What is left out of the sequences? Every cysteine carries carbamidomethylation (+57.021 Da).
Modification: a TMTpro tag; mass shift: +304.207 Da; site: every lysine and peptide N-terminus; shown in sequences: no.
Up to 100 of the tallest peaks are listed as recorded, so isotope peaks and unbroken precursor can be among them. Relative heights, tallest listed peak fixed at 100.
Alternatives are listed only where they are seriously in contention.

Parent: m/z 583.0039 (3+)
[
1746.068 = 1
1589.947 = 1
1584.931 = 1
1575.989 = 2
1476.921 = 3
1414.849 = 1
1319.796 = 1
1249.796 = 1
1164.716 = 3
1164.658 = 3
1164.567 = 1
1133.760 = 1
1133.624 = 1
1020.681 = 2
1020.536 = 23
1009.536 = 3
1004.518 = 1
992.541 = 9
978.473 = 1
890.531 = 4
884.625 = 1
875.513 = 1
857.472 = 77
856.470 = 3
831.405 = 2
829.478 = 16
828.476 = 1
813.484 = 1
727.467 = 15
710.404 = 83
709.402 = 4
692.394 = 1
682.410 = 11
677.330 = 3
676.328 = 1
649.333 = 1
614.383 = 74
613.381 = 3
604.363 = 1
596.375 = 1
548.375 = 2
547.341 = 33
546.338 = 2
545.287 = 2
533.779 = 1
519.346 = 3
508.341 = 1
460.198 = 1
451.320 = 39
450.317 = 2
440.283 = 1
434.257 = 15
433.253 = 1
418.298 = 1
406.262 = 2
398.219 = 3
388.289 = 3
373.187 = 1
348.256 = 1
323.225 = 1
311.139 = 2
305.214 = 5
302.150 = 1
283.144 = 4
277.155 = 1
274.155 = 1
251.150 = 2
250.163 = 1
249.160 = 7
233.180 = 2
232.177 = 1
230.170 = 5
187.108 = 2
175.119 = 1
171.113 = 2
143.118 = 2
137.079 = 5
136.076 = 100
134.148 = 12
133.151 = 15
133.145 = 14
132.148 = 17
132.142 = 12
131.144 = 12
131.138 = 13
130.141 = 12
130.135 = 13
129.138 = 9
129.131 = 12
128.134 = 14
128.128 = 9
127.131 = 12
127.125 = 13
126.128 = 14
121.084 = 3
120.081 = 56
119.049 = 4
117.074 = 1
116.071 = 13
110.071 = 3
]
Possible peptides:
1. ELYFYIYK 0.99
Modified residues: only the fixed ones
Formula: C75[13C]14H129N11[15N]4O20
Theoretical neutral mass: 1745.9889 Da
Precursor error: +0.5 ppm
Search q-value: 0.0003
From protein: WD repeat domain 20 (Wdr20, A0A8I6A891)
Protein's organism: Rattus norvegicus
Peak annotations:
120.081 → immonium F
121.084 → immonium F M+1
126.128 → reporter
127.125 → reporter
127.131 → reporter
128.128 → reporter
128.134 → reporter
129.131 → reporter
129.138 → reporter
130.135 → reporter
130.141 → reporter
131.138 → reporter
131.144 → reporter
132.142 → reporter
132.148 → reporter
133.145 → reporter
133.151 → reporter
134.148 → reporter
136.076 → immonium Y
137.079 → immonium Y M+1
249.160 → internal-LY-CO
250.163 → internal-LY-CO M+1
277.155 → internal-LY
283.144 → internal-YF-CO
305.214 → intact tag
311.139 → internal-YF
406.262 → a1
434.257 → b1
451.320 → y1
519.346 → a2
547.341 → b2
596.375 → y2-H2O
614.383 → y2
682.410 → a3
692.394 → b3-H2O
710.404 → b3
727.467 → y3
829.478 → a4
857.472 → b4
890.531 → y4
992.541 → a5
1020.536 → b5
1133.624 → b6

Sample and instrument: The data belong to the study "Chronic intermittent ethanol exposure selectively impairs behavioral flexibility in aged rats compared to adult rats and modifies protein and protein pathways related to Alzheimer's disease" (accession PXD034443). The analysed material came from Rattus norvegicus. Sample conditions: material: hippocampus; time: young adult (8 weeks old at start); tmt mix: ethanol gavage and water gavage rats; fraction: 15. The proteins underwent trypsin digestion. Source instrument: Q Exactive HF.